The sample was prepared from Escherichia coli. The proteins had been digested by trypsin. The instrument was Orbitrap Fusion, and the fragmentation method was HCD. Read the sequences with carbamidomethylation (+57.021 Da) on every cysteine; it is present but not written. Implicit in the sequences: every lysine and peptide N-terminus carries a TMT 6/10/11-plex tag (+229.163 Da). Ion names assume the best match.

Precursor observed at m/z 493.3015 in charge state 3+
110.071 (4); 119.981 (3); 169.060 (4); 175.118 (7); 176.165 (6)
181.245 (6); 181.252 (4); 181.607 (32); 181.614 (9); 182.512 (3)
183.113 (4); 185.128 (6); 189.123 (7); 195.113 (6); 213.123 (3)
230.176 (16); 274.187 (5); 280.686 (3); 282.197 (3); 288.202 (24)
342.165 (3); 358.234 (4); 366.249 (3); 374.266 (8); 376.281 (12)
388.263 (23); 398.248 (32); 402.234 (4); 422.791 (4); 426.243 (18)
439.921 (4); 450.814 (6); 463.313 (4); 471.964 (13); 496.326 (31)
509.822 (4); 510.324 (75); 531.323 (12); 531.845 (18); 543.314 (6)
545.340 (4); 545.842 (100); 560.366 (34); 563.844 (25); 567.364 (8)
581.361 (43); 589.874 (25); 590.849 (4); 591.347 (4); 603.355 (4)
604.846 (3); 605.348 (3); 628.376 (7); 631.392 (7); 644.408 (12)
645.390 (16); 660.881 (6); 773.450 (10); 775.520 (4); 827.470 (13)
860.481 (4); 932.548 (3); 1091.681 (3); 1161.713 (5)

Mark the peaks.
189.123 y2 +VA, 775.520 b3 +KST, 388.263 b3(2+), 510.324 b5(2+) +PF, 545.842 b6(2+) +A, 1161.713 b7 +A, 581.361 b7(2+), 645.390 b8(2+) +Q

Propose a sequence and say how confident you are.
KSTPFAAQVA
Certainty: high